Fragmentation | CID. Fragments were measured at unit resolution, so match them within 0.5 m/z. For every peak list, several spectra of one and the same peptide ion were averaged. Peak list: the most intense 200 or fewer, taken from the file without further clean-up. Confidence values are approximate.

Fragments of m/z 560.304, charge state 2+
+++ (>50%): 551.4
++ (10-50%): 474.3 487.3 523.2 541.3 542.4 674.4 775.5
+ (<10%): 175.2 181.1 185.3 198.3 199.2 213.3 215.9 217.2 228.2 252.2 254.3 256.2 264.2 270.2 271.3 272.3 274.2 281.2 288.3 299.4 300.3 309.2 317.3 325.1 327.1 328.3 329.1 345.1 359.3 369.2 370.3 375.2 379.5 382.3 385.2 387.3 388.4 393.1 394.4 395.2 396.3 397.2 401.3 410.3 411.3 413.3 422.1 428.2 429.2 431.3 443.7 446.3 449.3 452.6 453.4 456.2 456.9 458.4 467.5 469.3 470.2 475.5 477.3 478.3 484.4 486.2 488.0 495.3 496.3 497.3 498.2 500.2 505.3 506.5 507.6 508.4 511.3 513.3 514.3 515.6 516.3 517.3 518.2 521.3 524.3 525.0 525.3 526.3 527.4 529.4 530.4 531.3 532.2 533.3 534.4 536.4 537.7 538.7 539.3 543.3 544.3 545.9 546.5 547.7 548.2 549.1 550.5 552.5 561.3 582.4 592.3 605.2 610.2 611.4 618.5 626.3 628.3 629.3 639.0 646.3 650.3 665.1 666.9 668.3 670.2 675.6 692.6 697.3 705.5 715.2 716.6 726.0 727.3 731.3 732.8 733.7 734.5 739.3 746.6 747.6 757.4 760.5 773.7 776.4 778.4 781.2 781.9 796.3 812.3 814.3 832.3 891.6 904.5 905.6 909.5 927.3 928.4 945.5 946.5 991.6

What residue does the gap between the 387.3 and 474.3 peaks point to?
gap=87.0; residue=serine (S); residue mass=87.0

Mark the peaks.
175.2,y1 +R
288.3,y2 +L
387.3,y3 +V
474.3,y4 +S
674.4,y6 +IS
775.5,y7 +T
904.5,y8 +E
496.3,y9 2+ +S
525.0,y10 2+ +G
345.1,b4
446.3,b5 +T
646.3,b7 +IS
945.5,b10 +SVL
487.3,y9-H2O 2+
327.1,b4-H2O
428.2,b5-H2O
541.3,b6-H2O
628.3,b7-H2O
531.3,a6
551.4,parent-H2O 2+
388.4,y3 isotope
429.2,b5-H2O isotope
629.3,b7-H2O isotope
675.6,y6 isotope
776.4,y7 isotope
905.6,y8 isotope
946.5,b10 isotope

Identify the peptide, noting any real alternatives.
AGSETISSVLR
Probability correct: 99%
Alternatives: none